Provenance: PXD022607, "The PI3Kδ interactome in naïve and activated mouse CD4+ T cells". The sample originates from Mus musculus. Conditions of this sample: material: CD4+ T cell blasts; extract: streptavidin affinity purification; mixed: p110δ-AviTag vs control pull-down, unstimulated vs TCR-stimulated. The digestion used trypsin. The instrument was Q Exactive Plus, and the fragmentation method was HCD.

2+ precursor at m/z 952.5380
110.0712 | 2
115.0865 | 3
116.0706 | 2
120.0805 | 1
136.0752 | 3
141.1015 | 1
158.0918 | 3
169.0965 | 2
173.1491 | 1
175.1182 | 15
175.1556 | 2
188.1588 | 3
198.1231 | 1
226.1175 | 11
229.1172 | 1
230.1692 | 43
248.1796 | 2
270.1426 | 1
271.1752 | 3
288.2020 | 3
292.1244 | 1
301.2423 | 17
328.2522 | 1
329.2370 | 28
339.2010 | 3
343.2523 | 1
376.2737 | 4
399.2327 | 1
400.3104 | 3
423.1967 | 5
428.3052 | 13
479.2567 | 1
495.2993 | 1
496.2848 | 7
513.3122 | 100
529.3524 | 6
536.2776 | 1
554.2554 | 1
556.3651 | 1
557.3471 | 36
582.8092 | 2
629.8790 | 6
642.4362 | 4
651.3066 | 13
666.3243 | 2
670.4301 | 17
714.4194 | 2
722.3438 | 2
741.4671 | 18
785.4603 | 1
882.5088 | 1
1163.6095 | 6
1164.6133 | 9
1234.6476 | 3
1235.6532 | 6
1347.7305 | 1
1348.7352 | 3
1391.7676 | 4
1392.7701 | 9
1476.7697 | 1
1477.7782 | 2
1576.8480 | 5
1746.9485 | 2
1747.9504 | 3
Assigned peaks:
mz,ion
110.0712,immonium H
141.1015,int AP-CO
158.0918,y1-NH3
169.0965,int AP
175.1182,y1
198.1231,int PQ-CO
226.1175,int PQ
229.1172,int VE
230.1692,whole tag
270.1426,int PAT
271.1752,y2-NH3
288.2020,y2
301.2423,a1
329.2370,b1
339.2010,int PQL
399.2327,y3-NH3
400.3104,a2
423.1967,int PATH(ox)
428.3052,b2
495.2993,y4-H2O
496.2848,y4-NH3
513.3122,y4
529.3524,a3
536.2776,int PATH(ox)L
557.3471,b3
642.4362,a4
651.3066,int PATH(ox)LD
670.4301,b4
741.4671,b5
1163.6095,y10
1234.6476,y11
1347.7305,y12
1391.7676,b11
1476.7697,y13
Candidate: (tmt)-VVEIAPATH(ox)LDPQLR
Estimated confidence: 50%
Other possibilities: (tmt)-VVEIAP(ox)ATHLDPQLR (prob. 20%); something unlisted (prob. 30%)
Same sequence; the site is what is uncertain.